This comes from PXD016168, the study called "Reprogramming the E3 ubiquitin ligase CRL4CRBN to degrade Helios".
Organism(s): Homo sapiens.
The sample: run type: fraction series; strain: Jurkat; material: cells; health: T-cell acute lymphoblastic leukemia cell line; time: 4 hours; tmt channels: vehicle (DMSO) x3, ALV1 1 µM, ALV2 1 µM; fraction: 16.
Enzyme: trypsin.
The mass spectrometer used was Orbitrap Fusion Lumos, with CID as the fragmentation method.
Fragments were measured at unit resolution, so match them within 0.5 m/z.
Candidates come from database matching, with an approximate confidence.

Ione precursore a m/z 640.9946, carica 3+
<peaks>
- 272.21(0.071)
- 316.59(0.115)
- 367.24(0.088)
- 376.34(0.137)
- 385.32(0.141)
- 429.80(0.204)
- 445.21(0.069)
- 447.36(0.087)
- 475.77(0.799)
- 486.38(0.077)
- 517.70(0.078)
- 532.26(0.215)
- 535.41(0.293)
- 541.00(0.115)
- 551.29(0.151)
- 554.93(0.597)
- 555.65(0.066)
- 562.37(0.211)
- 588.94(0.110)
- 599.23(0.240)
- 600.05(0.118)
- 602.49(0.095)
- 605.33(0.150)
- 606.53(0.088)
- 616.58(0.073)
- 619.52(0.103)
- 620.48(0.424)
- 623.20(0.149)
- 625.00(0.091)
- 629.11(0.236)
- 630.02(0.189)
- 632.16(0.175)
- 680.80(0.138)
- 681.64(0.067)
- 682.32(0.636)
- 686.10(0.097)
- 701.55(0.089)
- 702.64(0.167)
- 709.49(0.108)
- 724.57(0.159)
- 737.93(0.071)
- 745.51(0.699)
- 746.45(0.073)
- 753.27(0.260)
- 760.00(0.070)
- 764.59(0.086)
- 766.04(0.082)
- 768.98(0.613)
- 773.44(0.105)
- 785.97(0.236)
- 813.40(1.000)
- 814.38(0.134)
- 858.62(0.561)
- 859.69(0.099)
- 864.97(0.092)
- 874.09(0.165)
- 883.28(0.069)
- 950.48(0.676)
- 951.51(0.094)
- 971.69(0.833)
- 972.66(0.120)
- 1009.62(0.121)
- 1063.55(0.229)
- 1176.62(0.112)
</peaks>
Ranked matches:
  (tmt)-ASFPILLHMMC(cam)SER (99%)
Monoisotopic mass: 1919.9623 Da
Precursor mass error: -0.2 ppm
Bond coverage: 9 of 13
Species: Homo sapiens
Neutral mass: 1919.962 Da
Stretches of unproven order: A1-F3, P4-I5, S12-E13
Interpreted peaks: 475.77 is y7^2, 486.38 is b7^2, 532.26 is y8^2, 535.41 is b3, 551.29 is y4, 554.93 is b8^2, 588.94 is y9^2, 620.48 is b9^2, 682.32 is y5, 686.10 is b10^2, 745.51 is b5, 746.45 is b5 M+1, 766.04 is b11^2, 813.40 is y6, 814.38 is y6 M+1, 858.62 is b6, 859.69 is b6 M+1, 864.97 is b13-H2O^2, 874.09 is b13^2, 950.48 is y7, 951.51 is y7 M+1, 971.69 is b7, 972.66 is b7 M+1, 1063.55 is y8, 1176.62 is y9